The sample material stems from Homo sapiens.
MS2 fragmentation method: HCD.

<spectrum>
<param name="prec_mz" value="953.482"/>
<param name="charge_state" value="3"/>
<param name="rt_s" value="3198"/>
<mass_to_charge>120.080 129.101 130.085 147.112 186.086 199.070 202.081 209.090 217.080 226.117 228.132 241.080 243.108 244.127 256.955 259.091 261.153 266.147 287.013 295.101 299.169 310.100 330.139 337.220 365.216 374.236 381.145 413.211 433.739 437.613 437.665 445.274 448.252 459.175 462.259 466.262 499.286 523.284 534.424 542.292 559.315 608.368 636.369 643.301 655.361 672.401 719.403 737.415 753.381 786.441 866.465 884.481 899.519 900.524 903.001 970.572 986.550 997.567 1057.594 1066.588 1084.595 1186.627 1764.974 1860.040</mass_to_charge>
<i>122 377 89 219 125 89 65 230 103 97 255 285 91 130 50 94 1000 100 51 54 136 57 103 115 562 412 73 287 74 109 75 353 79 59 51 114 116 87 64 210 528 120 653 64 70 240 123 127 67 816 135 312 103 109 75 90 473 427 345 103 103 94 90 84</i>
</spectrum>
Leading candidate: PPAVTGITFLSGGQSEEEASINLNAINK with an M+1 precursor
Match confidence: strong
Alternative assignments: -
Mods: none
Elemental formula: C124H201N33O44
Explained intensity: 86%
Precursor neutral mass: 2857.424 Da (M+1 peak)
Peak assignments:
147.112	y1+
261.153	y2+
374.236	y3+
445.274	y4+
559.315	y5+
672.401	y6+
786.441	y7+
899.519	y8+
986.550	y9+
1057.594	y10+
1186.627	y11+
266.147	b3+
365.216	b4+
466.262	b5+
523.284	b6+
636.369	b7+
737.415	b8+
884.481	b9+
997.567	b10+
1084.595	b11+
129.101	y1-H2O+
130.085	y1-NH3+
244.127	y2-NH3+
542.292	y5-NH3+
448.252	b5-H2O+
719.403	b8-H2O+
866.465	b9-H2O+
1066.588	b11-H2O+
337.220	a4+
608.368	a7+
186.086	int(GQ)
199.070	int(SE-H2O)
202.081	int(SGG)
217.080	int(SE)
228.132	int(IN)
241.080	int(EE-H2O)
243.108	int(GGQ)
259.091	int(EE)
299.169	int(LNA)
330.139	int(SGGQ)
413.211	int(NLNA)
120.080	imm(F)
900.524	y8+ isotope